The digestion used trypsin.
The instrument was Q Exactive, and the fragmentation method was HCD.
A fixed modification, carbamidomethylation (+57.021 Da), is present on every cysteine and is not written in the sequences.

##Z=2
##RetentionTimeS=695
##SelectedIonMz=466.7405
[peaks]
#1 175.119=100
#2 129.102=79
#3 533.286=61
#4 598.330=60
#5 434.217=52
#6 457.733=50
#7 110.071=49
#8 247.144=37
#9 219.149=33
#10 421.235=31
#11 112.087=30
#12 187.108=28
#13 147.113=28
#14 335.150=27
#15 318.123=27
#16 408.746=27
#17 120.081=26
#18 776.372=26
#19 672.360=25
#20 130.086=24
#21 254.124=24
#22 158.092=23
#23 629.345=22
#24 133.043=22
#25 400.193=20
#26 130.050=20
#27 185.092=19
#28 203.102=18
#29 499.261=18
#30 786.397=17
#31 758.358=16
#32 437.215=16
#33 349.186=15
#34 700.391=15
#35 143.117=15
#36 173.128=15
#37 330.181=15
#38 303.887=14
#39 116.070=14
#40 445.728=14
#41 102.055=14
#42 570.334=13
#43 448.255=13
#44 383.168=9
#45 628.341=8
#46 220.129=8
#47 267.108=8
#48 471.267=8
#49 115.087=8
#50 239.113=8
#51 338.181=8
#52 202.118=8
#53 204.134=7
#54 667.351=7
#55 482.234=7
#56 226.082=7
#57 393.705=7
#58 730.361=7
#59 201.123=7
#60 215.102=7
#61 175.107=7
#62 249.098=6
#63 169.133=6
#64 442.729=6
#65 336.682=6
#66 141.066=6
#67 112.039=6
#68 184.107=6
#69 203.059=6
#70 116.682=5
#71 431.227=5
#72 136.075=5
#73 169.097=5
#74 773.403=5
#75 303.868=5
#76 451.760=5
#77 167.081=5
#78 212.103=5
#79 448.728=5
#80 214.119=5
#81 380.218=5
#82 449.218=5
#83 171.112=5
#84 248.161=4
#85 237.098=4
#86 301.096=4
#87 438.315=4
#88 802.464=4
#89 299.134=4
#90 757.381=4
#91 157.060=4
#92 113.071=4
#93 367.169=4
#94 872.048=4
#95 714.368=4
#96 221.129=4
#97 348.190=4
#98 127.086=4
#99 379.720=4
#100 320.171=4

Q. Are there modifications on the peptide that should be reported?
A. Yes. Modification(s): acetylation on the N-terminus.

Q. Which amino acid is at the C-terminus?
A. That is arginine (R).

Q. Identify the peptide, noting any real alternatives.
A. (ac)-SNRVVCR
Probability: 99%

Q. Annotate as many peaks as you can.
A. 102.055 (a1) | 112.087 (imm. R-NH3) | 130.050 (b1) | 133.043 (imm. C(cam)) | 158.092 (y1-NH3) | 175.119 (y1) | 226.082 (b2-H2O) | 318.123 (y2-NH3) | 335.150 (y2) | 336.682 (y5-NH3++) | 383.168 (b3-NH3) | 393.705 (y6-NH3++) | 400.193 (b3) | 434.217 (y3) | 457.733 (p-H2O++) | 471.267 (a4) | 482.234 (b4-NH3) | 499.261 (b4) | 533.286 (y4) | 570.334 (a5) | 598.330 (b5) | 672.360 (y5-NH3) | 730.361 (a6) | 758.358 (b6) | 786.397 (y6-NH3)

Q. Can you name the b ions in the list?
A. b1, b3, b4, b5 and b6.